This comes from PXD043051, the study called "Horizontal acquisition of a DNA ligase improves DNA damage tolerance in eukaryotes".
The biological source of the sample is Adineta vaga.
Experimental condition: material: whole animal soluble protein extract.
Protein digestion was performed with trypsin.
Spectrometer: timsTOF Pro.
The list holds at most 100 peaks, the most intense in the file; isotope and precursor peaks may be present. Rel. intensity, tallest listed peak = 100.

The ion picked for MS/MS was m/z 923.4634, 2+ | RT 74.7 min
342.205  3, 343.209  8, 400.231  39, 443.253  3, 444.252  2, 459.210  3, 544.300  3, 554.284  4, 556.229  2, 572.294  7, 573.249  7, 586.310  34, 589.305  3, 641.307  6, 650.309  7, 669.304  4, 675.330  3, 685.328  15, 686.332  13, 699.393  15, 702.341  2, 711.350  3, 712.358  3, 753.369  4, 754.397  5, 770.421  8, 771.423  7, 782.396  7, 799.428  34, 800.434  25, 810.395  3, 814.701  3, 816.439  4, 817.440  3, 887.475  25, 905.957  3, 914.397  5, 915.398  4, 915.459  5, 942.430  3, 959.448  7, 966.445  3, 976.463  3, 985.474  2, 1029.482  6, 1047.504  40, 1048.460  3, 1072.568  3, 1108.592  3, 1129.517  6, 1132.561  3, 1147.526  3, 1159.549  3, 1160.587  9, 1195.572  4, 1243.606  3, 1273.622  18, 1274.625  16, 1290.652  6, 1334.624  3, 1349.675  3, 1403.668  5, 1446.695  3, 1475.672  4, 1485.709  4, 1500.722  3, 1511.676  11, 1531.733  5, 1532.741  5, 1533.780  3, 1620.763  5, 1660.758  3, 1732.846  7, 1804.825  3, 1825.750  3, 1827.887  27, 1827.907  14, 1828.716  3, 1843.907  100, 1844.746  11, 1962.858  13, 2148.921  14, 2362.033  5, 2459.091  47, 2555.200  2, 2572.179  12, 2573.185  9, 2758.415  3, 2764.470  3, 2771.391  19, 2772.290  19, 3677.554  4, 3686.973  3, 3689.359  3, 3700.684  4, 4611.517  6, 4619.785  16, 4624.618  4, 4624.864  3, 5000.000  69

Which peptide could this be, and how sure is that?
ILDTENLC[Carbamidomethyl]STLWGPAR
ID confidence: 0.99

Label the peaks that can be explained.
y9 1047.504 | y4 400.231 | y5 586.310 | b7 799.428 | b7 isotope 800.434 | y8 887.475 | y6 699.393 | y10 1160.587 | y3 343.209 | b5 572.294 | b8 959.448 | y15 1732.846 | a7 771.423 | b7-NH3 782.396 | b10-H2O 1129.517 | y12 1403.668 | b5-H2O 554.284 | b6-NH3 669.304 | b13-H2O 1485.709 | b8-NH3 942.430 | b3 342.205 | b12 1446.695 | a5 544.300 | internal LDTE 459.210 | b10 1147.526 | b4 443.253 | y12^2+ 702.341